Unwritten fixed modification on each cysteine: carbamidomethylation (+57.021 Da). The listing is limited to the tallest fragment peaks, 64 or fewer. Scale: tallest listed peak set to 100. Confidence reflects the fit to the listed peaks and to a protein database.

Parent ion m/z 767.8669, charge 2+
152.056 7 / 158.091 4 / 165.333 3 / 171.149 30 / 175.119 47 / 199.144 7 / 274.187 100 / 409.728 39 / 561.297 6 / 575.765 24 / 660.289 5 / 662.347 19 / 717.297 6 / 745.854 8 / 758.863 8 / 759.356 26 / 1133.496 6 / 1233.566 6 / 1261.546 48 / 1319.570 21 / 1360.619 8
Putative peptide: VVGECGDRTGTEVR
Confidence: near certain
Molecular formula: C60H103N21O24S | Calculated monoisotopic mass: 1533.7206 Da | Precursor error: -0.9 ppm | Explained intensity: 93% | Bonds covered: 7 of 13 | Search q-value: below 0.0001 | Protein match: DNA gyrase subunit B (gyrB, Q5LWU8) | Species: Ruegeria pomeroyi | Neutral mass: 1533.719 Da
Marked peaks:
152.056 7 <n/a> / 158.091 4 <y1-17> / 165.333 3 <n/a> / 171.149 30 <a2> / 175.119 47 <y1> / 199.144 7 <b2> / 274.187 100 <y2> / 409.728 39 <y7^2> / 561.297 6 <y5> / 575.765 24 <y10^2> / 660.289 5 <y12-17^2> / 662.347 19 <y6> / 717.297 6 <n/a> / 745.854 8 <n/a> / 758.863 8 <p-18^2> / 759.356 26 <p-17^2> / 1133.496 6 <y10-17> / 1233.566 6 <n/a> / 1261.546 48 <b12> / 1319.570 21 <y12-17> / 1360.619 8 <b13>

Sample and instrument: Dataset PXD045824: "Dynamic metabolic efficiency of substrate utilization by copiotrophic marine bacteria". Species listed for the study: Alteromonas macleodii and Ruegeria pomeroyi DSS-3. Experimental condition: strain: DSS-3; material: cells; medium: acetate. Proteolytic enzyme: trypsin. The measurements were made on Orbitrap Fusion.